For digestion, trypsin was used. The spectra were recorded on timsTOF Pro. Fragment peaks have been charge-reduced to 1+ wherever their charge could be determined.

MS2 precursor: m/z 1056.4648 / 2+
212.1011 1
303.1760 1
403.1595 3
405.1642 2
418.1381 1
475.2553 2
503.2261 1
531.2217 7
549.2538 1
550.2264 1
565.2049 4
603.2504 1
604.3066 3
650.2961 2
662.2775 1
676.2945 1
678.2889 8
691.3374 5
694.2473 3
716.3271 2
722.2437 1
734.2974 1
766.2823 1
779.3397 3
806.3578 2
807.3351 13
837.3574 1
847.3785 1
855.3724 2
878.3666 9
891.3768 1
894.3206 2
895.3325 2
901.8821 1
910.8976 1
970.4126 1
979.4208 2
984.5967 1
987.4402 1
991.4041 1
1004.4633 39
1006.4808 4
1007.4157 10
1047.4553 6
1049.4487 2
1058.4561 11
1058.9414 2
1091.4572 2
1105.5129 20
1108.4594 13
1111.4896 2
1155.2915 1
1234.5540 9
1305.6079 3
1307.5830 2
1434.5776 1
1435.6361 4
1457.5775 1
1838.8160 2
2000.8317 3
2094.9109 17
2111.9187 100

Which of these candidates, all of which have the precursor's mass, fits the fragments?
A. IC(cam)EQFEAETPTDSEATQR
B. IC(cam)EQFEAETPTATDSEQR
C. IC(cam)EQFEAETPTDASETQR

Candidate A: IC(cam)EQFEAETPTDSEATQR. Looking at matched b and y ions, we get 18 for A, 15 for B and 16 for C.

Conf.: confident
Labelled peaks:
- y2, 303.18
- b3, 403.16
- int. C(cam)EQ, 418.14
- y4, 475.26
- a4, 503.23
- b4, 531.22
- int. C(cam)EQF, 565.20
- y5, 604.31
- a5, 650.30
- b5, 678.29
- y6, 691.34
- a6, 779.34
- y7, 806.36
- b6, 807.34
- y15(2+), 855.37
- b7, 878.37
- y16-H2O(2+), 910.90
- a8, 979.42
- y9-NH3, 987.44
- y17-NH3(2+), 991.40
- y9, 1004.46
- b8, 1007.42
- parent-H2O(2+), 1047.46
- y10, 1105.51
- b9, 1108.46
- y11, 1234.55
- y12, 1305.61
- y16, 1838.82
- parent, 2111.92